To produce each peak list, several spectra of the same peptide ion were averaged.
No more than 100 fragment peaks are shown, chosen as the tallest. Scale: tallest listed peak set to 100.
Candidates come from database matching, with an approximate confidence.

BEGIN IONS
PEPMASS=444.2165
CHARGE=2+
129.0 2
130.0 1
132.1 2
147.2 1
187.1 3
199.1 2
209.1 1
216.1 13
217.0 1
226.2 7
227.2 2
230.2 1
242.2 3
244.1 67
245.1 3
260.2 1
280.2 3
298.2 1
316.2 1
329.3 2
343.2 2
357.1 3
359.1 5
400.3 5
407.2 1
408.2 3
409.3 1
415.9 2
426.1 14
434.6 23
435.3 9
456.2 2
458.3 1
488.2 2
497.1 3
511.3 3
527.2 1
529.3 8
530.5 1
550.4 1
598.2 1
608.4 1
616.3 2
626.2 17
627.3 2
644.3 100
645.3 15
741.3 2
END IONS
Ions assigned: y(4) (400.3) | y(5) +E (529.3) | y(6) +D (644.3) | b(3) +GWD (359.1) | b(4) +E (488.2) | y(5)-H2O (511.3) | b(6)-H2O (626.2) | a(2) (216.1) | b(2) or y(2) (244.1) | precursor-H2O²⁺ (435.3) | y(6) iso1 (645.3)
Top hit: GWDEGVPK
Match confidence: confident, 99%
Molecular formula: C40H58N10O13
Explained intensity: 70%
Source protein: Peptidyl-prolyl cis-trans isomerase (fkh1, O42993)
Taxon: Schizosaccharomyces pombe
Order not fixed by the main ion series: G1-W2, G5-K8

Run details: The sample was taken from Schizosaccharomyces pombe. Fragmentation mode: CID. Fragment masses are of low resolution, good to about 0.5 m/z.